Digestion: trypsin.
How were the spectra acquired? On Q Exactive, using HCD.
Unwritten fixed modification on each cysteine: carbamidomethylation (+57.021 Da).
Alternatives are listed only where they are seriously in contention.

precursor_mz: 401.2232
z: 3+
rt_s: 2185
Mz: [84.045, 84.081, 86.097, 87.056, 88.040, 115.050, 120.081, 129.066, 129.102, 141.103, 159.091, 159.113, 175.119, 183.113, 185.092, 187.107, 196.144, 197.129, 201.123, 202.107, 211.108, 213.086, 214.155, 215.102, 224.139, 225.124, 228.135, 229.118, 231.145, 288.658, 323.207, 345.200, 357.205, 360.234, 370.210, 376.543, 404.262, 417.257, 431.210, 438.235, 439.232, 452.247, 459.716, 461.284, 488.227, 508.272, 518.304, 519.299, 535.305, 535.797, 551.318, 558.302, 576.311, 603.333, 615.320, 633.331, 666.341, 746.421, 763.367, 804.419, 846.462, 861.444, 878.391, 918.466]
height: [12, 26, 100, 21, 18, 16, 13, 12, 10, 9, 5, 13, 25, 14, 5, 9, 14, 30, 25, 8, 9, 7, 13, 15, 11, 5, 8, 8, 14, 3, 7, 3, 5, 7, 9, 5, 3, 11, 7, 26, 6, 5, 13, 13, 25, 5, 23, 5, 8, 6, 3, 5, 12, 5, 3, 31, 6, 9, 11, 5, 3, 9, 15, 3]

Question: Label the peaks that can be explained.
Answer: y1 175.119, y2 417.257, y3 518.304, y4 633.331, y5 746.421, y6 861.444, y4-18 615.320, b2-18 224.139, b2-17 225.124, b3-18 323.207, b4-18 438.235, b5-18 551.318, b6-18 666.341, a2 214.155, Imm-Q-17 84.045, Imm-L/I 86.097, Imm-D 88.040

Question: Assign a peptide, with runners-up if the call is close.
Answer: QIVDLDTK(gg)R
Conf.: 99%

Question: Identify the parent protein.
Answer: p53 and DNA damage-regulated protein 1 (Pdrg1, P59048), residues 29 to 37.

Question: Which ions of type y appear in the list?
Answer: y1, y2, y3, y4, y5 and y6.

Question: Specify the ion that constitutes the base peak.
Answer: m/z 86.097: Imm-L/I, the immonium ion of leucine or isoleucine.